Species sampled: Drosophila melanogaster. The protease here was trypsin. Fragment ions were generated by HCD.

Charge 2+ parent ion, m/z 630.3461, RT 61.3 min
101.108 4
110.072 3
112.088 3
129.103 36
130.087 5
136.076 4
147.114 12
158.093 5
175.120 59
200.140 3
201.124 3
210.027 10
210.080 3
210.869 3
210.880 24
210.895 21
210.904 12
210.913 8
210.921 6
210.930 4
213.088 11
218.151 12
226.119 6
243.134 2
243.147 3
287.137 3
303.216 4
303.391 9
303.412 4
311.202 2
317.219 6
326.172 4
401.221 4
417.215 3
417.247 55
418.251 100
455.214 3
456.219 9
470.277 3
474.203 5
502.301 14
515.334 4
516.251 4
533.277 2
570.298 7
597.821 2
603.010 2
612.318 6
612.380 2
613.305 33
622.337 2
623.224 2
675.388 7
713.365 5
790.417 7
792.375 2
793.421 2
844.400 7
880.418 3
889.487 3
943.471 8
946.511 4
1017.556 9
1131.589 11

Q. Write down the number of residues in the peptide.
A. Residues: 13.

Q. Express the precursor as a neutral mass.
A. 1258.678 Da, found by subtracting 1.00728 from the m/z and multiplying the difference by 2.

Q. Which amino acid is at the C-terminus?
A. Residue: lysine (K).

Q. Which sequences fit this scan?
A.
1) KNAGVDGAMVVAK (confidence 99%)

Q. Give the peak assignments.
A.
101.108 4 a1+
110.072 3 unassigned
112.088 3 unassigned
129.103 36 y1-H2O+
130.087 5 y1-NH3+
136.076 4 unassigned
147.114 12 y1+
158.093 5 unassigned
175.120 59 unassigned
200.140 3 y2-H2O+
201.124 3 y2-NH3+
210.027 10 unassigned
210.080 3 unassigned
210.869 3 unassigned
210.880 24 unassigned
210.895 21 unassigned
210.904 12 unassigned
210.913 8 unassigned
210.921 6 unassigned
210.930 4 unassigned
213.088 11 unassigned
218.151 12 y2+
226.119 6 b2-NH3+
243.134 2 unassigned
243.147 3 b2+
287.137 3 unassigned
303.216 4 unassigned
303.391 9 unassigned
303.412 4 unassigned
311.202 2 unassigned
317.219 6 y3+
326.172 4 unassigned
401.221 4 unassigned
417.215 3 unassigned
417.247 55 unassigned
418.251 100 unassigned
455.214 3 unassigned
456.219 9 unassigned
470.277 3 b5+
474.203 5 unassigned
502.301 14 unassigned
515.334 4 unassigned
516.251 4 unassigned
533.277 2 unassigned
570.298 7 unassigned
597.821 2 unassigned
603.010 2 unassigned
612.318 6 unassigned
612.380 2 unassigned
613.305 33 unassigned
622.337 2 unassigned
623.224 2 unassigned
675.388 7 y7+
713.365 5 b8+
790.417 7 y8+
792.375 2 unassigned
793.421 2 unassigned
844.400 7 b9+
880.418 3 unassigned
889.487 3 y9+
943.471 8 b10+
946.511 4 y10+
1017.556 9 y11+
1131.589 11 y12+

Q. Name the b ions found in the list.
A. b2, b5, b8, b9 and b10.

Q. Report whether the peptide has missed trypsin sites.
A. The peptide has 1, after K1.